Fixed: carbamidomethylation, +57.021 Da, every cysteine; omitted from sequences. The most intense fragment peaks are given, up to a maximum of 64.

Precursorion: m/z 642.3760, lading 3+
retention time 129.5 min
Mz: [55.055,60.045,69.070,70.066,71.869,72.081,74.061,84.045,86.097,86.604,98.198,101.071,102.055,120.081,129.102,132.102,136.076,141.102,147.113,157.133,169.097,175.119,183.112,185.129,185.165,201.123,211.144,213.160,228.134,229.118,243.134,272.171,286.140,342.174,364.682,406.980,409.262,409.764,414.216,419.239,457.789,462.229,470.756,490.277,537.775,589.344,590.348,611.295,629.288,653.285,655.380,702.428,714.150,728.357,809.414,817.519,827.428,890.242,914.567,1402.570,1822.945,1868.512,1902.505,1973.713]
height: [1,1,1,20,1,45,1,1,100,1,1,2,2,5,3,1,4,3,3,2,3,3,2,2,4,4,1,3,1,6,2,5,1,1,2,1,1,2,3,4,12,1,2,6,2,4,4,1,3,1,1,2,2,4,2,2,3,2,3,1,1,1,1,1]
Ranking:
1. LDGTNQVVIAPPALYLLK (confidence 90%)
Mods: none
Elemental formula: C90H149N21O25
Precursor mass error: +1.5 ppm
Share of listed intensity explained: 77%
Bonds covered: 8 of 17
Source protein: Triosephosphate isomerase (CNAG_02035, J9VT31)
Observed mass: 1924.106 Da
What each peak is: 70.066 = immonium P | 72.081 = immonium V | 74.061 = y1++ | 84.045 = immonium Q-NH3 | 86.097 = immonium L/I | 101.071 = immonium Q | 129.102 = y1-H2O | 136.076 = immonium Y | 141.102 = AP-CO internal | 147.113 = y1 | 157.133 = IA-CO internal | 169.097 = AP internal | 185.129 = IA internal | 185.165 = VI-CO internal | 201.123 = a2 | 213.160 = VI internal | 228.134 = QV internal | 229.118 = b2 | 286.140 = b3 | 342.174 = NQV internal | 409.262 = y7++ | 457.789 = y8++ | 629.288 = b6 | 655.380 = PPALYL internal | 728.357 = b7 | 809.414 = b8-H2O | 817.519 = y7 | 827.428 = b8 | 914.567 = y8

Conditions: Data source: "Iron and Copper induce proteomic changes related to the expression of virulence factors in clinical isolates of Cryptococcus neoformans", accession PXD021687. Sampled organism(s): Cryptococcus neoformans VNI. Conditions of this sample: strain: clinical isolate 2807 (VNI); material: cytoplasmic protein extract of yeast cells; medium: minimal medium. The protease here was trypsin. The instrument in this experiment was Q Exactive HF.